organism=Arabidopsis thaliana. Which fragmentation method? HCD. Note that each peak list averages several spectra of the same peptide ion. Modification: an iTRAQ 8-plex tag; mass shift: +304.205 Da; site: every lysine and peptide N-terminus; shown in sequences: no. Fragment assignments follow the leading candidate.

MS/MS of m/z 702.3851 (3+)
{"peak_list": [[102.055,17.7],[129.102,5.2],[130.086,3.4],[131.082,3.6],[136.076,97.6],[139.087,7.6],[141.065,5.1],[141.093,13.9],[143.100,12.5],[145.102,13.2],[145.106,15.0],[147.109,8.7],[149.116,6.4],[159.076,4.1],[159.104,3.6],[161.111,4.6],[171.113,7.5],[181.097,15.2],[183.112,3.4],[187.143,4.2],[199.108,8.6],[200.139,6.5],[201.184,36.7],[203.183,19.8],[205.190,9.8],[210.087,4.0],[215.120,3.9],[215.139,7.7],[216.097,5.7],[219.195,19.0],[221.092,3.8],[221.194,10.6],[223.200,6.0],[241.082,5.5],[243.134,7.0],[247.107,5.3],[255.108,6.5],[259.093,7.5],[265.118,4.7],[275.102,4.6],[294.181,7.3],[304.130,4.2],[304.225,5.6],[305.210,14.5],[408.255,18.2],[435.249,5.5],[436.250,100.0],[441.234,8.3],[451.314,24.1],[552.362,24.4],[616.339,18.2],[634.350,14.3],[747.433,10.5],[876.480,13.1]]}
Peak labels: 102.055 imm(E) | 131.082 GT-CO internal | 136.076 imm(Y) | 141.065 GT-H2O internal | 159.076 GT internal | 171.113 PT-CO internal | 181.097 PT-H2O internal | 187.143 TL-CO internal | 199.108 PT internal | 215.139 TL internal | 216.097 TN internal | 221.092 YG internal | 241.082 EE-H2O internal | 243.134 LE internal | 259.093 EE internal | 305.210 cleaved tag | 408.255 a1 | 436.250 b1 | 441.234 PTLE internal | 451.314 y1 | 552.362 y2 | 616.339 b3-H2O | 634.350 b3 | 747.433 b4 | 876.480 b5
Candidate: MPTLEEYGTNLTK
Estimated confidence: 0.99
Molecular formula: C79[13C]14H153N21[15N]2O29S | Intensity explained: 63% | Residues the ladder does not order: P2-T3, E6-L11